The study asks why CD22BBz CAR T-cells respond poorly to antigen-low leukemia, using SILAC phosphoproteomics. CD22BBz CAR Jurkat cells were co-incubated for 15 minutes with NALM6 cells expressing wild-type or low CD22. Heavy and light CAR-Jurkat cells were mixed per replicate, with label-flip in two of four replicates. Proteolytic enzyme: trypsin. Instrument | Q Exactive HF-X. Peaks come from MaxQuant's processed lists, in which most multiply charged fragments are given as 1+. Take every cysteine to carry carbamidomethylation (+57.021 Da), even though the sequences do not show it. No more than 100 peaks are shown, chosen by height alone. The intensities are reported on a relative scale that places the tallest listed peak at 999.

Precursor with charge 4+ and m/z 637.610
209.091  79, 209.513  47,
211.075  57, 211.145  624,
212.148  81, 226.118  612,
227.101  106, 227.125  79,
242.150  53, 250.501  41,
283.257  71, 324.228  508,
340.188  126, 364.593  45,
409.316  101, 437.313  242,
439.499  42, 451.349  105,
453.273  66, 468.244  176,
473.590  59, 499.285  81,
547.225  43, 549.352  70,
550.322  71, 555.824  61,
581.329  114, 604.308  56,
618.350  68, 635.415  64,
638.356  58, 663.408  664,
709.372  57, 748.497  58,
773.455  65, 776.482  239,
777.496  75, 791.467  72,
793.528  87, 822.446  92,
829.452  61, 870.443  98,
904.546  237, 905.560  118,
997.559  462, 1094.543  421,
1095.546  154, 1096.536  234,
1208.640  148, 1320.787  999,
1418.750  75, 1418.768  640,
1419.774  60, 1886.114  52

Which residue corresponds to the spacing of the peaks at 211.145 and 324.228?
Measured gap 113.083 versus residue mass 113.084: a match to leucine or isoleucine (L/I).

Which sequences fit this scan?
LPLLPELQPQPLLPQHDS(ph)PAK(+4)K(+4)
P(correct): 0.99

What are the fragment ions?
209.091 = internal PE-H2O | 211.145 = b2 | 212.148 = b2 13C | 226.118 = internal QP | 227.101 = internal PE | 242.150 = internal LQ | 283.257 = y2 | 324.228 = b3 | 340.188 = internal LPE | 409.316 = a4 | 437.313 = b4 | 451.349 = y4 | 453.273 = internal LLPE | 468.244 = internal PELQ | 473.590 = y12+++ | 499.285 = y9-H3PO4++ | 550.322 = internal PLLPE | 555.824 = y10-H3PO4++ | 618.350 = y5 | 635.415 = a6 | 663.408 = b6 | 748.497 = a7 | 773.455 = y14-H3PO4++ | 776.482 = b7 | 822.446 = y14++ | 870.443 = y7 | 904.546 = b8 | 997.559 = y9-H3PO4 | 1208.640 = y10 | 1320.787 = y12-H3PO4 | 1418.768 = y12 | 1419.774 = y12 13C

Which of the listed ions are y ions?
y2, y4, y5, y7, y10, y12 and y14.